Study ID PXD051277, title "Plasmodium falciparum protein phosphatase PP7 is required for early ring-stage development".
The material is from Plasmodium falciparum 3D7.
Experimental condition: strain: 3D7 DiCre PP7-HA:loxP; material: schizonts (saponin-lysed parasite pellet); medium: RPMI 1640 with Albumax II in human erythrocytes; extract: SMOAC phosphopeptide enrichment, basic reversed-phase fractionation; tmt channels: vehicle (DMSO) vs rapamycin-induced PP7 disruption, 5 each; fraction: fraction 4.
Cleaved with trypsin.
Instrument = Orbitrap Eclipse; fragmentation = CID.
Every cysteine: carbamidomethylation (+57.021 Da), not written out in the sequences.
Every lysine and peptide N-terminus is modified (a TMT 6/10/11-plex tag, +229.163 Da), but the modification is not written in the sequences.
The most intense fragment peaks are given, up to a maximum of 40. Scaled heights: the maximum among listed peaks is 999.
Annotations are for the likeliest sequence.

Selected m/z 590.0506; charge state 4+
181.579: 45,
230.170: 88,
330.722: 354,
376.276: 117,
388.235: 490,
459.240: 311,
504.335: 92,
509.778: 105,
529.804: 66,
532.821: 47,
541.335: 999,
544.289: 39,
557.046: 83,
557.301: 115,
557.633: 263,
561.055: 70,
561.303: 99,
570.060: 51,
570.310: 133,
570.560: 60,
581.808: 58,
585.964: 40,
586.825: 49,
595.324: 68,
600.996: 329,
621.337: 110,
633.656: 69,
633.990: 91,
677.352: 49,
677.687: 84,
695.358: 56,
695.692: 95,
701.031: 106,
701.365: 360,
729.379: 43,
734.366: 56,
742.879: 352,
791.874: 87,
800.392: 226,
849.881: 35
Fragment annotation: 376.276 y1 +K, 504.335 y2 +Q, 330.722 y3 2+ +R, 388.235 y4 2+ +D, 509.778 y6 2+ +NE, 633.656 y11 3+, 459.240 b2 +ND, 529.804 b5 2+ +NQK, 586.825 b6 2+ +N, 791.874 b9 2+ +S(ph)NE, 544.289 y7-H3PO4 2+, 621.337 b7-H3PO4 2+, 742.879 b9-H3PO4 2+, 800.392 b10-H3PO4 2+, 230.170 whole tag, 633.990 y11 3+ iso1
Sequences that fit:
1. NDNQKNS(ph)NEDRQK, firm, 99%
Elemental formula: C84[13C]12H161N27[15N]3O36P
Backbone bonds with an ion: 8 of 12
Protein match: Chloroquine resistance marker protein (PF3D7_1343800, C0H5G6)
Position in protein: 1189-1201
Taxon: Plasmodium falciparum
Measured neutral mass: 2356.173 Da